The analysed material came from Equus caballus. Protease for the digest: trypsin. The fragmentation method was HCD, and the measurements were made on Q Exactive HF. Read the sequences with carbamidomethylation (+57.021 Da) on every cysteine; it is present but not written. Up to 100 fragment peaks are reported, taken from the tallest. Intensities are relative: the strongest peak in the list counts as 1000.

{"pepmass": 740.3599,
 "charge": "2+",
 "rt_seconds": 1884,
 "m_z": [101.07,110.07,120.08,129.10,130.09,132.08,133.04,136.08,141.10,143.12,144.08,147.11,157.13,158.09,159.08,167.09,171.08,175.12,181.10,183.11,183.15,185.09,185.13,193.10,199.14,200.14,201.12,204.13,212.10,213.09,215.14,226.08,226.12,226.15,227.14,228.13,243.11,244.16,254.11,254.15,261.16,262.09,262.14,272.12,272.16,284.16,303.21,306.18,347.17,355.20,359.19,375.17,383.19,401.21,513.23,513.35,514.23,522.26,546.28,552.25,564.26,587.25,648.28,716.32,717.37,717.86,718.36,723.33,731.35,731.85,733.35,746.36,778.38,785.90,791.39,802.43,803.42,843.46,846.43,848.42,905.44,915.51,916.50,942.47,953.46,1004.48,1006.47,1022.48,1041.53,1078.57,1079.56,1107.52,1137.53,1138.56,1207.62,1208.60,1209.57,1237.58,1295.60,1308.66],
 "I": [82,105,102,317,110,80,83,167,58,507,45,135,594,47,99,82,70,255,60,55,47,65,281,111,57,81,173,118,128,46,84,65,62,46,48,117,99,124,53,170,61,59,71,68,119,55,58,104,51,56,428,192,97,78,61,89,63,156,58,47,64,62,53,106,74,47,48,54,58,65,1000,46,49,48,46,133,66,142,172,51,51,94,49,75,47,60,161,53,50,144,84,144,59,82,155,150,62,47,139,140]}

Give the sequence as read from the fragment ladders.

Since the precursor at m/z 740.3599 has charge 2+, its neutral mass is 1478.705 Da.

Starting from water plus a proton (19.018), the y series reads from the C-terminus:
y1 147.11: +128.09 = K
y2 262.14: +115.03 = D
y3 359.19: +97.05 = P
y4 522.26: +163.07 = Y
y6 733.35: +211.09 = perhaps N + P (order unknown)
y7 846.43: +113.08 = L/I
y8 1006.47: +160.04 = C(+57.02)
y9 1107.52: +101.05 = T
y11 1295.60: +188.08 = perhaps G + M, or S + T (order unknown)
The last y ion falls 184.11 short of MH+, which corresponds to perhaps A + L/I (order unknown)

Here is the b series, read from the N-terminus and starting from a proton (1.007):
b2 185.13: +184.12 = perhaps A + L/I (order unknown)
b3 272.16: +87.03 = S

Given the precursor mass, the b ion at 272.16 and the y ion at 1107.52 break bonds that are 101.04 apart: T

Sequence with mass gaps: [gap 184.12]STTCL[gap 211.09]YPDK. Read L as L or I.

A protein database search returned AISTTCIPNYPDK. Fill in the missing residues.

AI accounts for the 184.12 gap (calc. 184.121).
PN accounts for the 211.09 gap (calc. 211.096).
Calculated mass 1478.708 Da; observed 1478.705 Da.

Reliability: almost certain
Identified fragments: [(147.11, "y1"), (262.14, "y2"), (359.19, "y3"), (522.26, "y4"), (733.35, "y6"), (846.43, "y7"), (1006.47, "y8"), (1107.52, "y9"), (1295.60, "y11"), (185.13, "b2"), (272.16, "b3"), (129.10, "y1-H2O"), (130.09, "y1-NH3"), (716.32, "y6-NH3"), (254.15, "b3-H2O"), (355.20, "b4-H2O"), (157.13, "a2"), (244.16, "a3"), (731.35, "precursor-H2O(2+)"), (731.85, "precursor-NH3(2+)"), (375.17, "internal PNY"), (133.04, "C(cam) immonium"), (136.08, "Y immonium")]